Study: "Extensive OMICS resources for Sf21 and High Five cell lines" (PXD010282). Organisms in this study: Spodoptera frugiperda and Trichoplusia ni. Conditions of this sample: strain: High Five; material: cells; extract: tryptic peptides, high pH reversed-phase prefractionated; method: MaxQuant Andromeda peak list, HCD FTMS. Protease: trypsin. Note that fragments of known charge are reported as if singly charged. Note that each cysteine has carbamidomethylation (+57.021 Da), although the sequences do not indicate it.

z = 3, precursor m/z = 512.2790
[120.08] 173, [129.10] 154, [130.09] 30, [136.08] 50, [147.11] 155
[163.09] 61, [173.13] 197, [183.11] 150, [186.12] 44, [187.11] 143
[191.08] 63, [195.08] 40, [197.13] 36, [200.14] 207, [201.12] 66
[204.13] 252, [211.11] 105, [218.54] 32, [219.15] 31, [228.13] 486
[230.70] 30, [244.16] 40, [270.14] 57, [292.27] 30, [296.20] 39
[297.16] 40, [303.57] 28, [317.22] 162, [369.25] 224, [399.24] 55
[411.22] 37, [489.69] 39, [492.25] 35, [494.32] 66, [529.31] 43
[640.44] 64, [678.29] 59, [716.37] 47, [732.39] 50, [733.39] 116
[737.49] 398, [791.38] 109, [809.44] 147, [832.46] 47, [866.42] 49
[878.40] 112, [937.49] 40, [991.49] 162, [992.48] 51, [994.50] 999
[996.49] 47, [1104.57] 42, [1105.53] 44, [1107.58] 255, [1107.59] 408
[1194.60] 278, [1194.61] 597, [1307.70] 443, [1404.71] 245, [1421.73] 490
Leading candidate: INLSIGAYRDDIGK [firm]
Modified residues: none; Calculated mass: 1533.8151 Da; Error: +0.0 ppm; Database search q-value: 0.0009; Precursor neutral mass: 1533.815 Da
Assigned peaks: 129.10 y1-18 | 130.09 y1-17 | 136.08 Y immonium | 147.11 y1 | 173.13 internal-LS-28 | 183.11 internal-LS-18 | 186.12 y2-18 | 187.11 y2-17 | 200.14 a2 | 201.12 internal-LS | 204.13 y2 | 211.11 b2-17 | 228.13 b2 | 317.22 y3 | 411.22 b4-17 | 832.46 b8 | 994.50 y9 | 1107.58 y10 | 1194.61 y11 | 1307.70 y12 | 1404.71 y13-17 | 1421.73 y13